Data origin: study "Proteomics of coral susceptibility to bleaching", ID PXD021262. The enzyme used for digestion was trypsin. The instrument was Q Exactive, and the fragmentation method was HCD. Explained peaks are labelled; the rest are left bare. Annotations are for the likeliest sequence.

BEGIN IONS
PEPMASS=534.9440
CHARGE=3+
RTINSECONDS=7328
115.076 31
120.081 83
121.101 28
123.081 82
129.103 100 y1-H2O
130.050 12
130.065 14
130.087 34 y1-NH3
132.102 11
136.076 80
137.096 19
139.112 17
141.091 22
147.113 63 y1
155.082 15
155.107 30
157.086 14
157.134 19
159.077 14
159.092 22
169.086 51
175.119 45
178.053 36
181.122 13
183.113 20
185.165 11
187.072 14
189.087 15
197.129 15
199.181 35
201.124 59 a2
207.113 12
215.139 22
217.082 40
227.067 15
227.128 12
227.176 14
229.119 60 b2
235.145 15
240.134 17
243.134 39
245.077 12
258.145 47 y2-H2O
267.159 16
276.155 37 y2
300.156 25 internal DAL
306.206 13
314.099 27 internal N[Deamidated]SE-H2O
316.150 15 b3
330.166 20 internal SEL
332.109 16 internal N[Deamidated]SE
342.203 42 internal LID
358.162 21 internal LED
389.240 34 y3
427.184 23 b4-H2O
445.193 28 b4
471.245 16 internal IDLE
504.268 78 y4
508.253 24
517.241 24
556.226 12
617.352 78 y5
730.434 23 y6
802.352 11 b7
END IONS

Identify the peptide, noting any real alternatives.
LN[Deamidated]SELEDALIDLEK
Confidence in the match: confident

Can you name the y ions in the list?
y1, y2, y3, y4, y5 and y6.

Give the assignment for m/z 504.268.
The peak at m/z 504.268 is the ion y4, which here means the last 4 residues (DLEK), charge 1+.

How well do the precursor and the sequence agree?
Calculated m/z: 534.9418; error: +4.1 ppm.